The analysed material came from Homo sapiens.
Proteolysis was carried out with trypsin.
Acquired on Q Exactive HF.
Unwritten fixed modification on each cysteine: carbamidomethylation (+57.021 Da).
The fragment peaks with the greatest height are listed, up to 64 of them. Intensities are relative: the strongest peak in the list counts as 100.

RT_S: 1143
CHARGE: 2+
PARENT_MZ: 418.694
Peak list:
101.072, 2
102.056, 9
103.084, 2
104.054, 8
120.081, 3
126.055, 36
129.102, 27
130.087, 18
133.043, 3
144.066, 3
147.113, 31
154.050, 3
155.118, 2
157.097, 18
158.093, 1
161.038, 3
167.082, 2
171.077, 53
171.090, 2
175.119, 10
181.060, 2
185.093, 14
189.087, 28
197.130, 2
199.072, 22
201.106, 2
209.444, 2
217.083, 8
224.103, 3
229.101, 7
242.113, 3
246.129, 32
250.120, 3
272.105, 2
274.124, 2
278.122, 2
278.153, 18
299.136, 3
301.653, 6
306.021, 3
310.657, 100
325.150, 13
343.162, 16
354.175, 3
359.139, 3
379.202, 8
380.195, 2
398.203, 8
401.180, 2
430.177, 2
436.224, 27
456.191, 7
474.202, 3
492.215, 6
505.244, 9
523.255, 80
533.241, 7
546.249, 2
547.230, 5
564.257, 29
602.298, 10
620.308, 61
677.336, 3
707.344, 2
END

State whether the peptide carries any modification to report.
No modifications to list.

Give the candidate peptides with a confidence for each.
ESPSGTMK
Posterior probability: 0.99

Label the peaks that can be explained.
a1 = 102.056, immonium M = 104.054, y1-H2O = 129.102, y1-NH3 = 130.087, y1 = 147.113, internal-SP-CO = 157.097, internal-SP-H2O = 167.082, internal-SP = 185.093, a2 = 189.087, b2-H2O = 199.072, b2 = 217.083, internal-PSG-H2O = 224.103, internal-PSG = 242.113, y2 = 278.153, y6-H2O 2+ = 301.653, y6 2+ = 310.657, internal-PSGT = 343.162, y7 2+ = 354.175, y3 = 379.202, y4 = 436.224, internal-PSGTM = 474.202, y5-H2O = 505.244, y5 = 523.255, y6-H2O = 602.298, y6 = 620.308, y7 = 707.344

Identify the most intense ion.
The peak at m/z 310.657 is assigned to y6 2+, which represents the last 6 residues (PSGTMK), charge 2+.

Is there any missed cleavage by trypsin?
The peptide contains none.